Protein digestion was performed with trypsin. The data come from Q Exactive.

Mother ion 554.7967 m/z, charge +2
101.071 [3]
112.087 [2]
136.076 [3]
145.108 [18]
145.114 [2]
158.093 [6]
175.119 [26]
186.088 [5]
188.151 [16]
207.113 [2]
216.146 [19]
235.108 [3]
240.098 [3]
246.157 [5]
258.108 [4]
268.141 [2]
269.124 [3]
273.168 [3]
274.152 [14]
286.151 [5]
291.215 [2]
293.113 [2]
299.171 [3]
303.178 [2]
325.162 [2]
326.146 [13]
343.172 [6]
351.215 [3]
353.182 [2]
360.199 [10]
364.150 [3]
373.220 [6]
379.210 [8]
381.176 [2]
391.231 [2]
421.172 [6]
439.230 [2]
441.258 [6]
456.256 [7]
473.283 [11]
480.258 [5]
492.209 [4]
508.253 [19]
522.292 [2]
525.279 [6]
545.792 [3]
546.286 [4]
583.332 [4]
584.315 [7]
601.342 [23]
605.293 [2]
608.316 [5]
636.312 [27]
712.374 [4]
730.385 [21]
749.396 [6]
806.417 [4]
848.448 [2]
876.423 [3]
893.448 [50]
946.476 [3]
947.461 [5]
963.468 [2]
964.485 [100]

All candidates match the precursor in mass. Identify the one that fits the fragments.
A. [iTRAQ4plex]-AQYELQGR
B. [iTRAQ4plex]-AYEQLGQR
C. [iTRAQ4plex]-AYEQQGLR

[iTRAQ4plex]-AYEQLGQR, choice B.

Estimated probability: 99%
Assigned peaks: y7 (893.448), b4 (636.312), y1 (175.119), y5 (601.342), y6 (730.385), b3 (508.253), b1 (216.146), intact tag (145.108), a1 (188.151), y4 (473.283), y3 (360.199), b2 (379.210), y5-17 (584.315), y4-17 (456.256), y3-17 (343.172), int. YEQ (421.172), y1-17 (158.093), b5 (749.396), int. GQ (186.088), y2-17 (286.151), a3 (480.258), a4 (608.316), b6 (806.417), parent-17(2+) (546.286), int. EQ (258.108), y6-18 (712.374), int. QLG (299.171), a2 (351.215), immonium Y (136.076), immonium Q (101.071), parent-18(2+) (545.792), y7-17 (876.423), int. EQ-18 (240.098), int. YE (293.113), immonium R-17 (112.087), y2 (303.178)